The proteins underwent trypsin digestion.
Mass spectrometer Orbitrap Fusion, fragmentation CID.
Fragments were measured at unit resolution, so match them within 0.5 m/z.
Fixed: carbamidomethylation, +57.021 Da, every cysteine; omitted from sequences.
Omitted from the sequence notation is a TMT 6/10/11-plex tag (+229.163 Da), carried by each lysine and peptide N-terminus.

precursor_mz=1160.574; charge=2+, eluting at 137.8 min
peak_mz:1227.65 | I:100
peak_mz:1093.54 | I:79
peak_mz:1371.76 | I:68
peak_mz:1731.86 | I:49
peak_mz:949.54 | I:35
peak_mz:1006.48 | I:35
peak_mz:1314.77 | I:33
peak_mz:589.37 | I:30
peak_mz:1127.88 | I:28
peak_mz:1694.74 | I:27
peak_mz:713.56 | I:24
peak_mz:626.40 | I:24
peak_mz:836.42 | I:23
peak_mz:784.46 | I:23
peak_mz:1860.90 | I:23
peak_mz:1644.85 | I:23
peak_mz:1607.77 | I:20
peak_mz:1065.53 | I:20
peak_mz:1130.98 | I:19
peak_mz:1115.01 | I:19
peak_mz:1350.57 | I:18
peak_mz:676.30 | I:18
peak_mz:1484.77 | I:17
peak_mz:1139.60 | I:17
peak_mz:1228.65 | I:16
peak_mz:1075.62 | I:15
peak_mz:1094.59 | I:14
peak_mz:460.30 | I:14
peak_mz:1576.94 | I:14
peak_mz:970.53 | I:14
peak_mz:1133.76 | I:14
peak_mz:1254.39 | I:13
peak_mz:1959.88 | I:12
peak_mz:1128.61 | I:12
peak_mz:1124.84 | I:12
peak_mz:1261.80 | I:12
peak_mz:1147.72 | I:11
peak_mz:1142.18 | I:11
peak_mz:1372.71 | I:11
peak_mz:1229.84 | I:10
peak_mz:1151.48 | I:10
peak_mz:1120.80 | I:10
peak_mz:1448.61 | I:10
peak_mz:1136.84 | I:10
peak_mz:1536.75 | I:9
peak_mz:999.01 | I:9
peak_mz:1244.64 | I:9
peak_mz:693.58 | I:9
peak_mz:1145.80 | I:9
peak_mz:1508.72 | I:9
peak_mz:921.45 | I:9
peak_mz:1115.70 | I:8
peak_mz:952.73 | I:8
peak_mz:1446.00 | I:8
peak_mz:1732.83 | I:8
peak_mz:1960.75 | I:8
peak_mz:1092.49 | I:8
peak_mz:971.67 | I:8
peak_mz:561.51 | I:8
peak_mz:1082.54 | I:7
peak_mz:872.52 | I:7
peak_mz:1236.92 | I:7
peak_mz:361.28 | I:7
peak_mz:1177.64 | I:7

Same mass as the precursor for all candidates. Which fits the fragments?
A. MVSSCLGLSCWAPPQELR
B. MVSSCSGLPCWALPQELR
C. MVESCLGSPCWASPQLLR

Option C, MVESCLGSPCWASPQLLR. The number of matched b and y ions is 4 for A, 4 for B and 25 for C.

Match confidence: 99%
Peaks accounted for: 1227.65 (y10), 1093.54 (b8), 1371.76 (y12), 1731.86 (y15), 949.54 (b6), 1006.48 (b7), 1314.77 (y11), 589.37 (b3), 1694.74 (b13), 713.56 (y6), 626.40 (y5), 836.42 (b5), 784.46 (y7), 1860.90 (y16), 1644.85 (y14), 1607.77 (b12), 1065.53 (a8), 1350.57 (b10), 676.30 (b4), 1484.77 (y13), 1228.65 (y10 13C), 1075.62 (b8-H2O), 1094.59 (b8 13C), 460.30 (b2), 970.53 (y8), 1959.88 (y17), 1372.71 (y12 13C), 1151.48 (precursor-H2O^2), 1536.75 (b11), 1508.72 (a11), 921.45 (a6), 1732.83 (y15 13C), 1960.75 (y17 13C), 971.67 (y8 13C), 561.51 (a3), 361.28 (b1)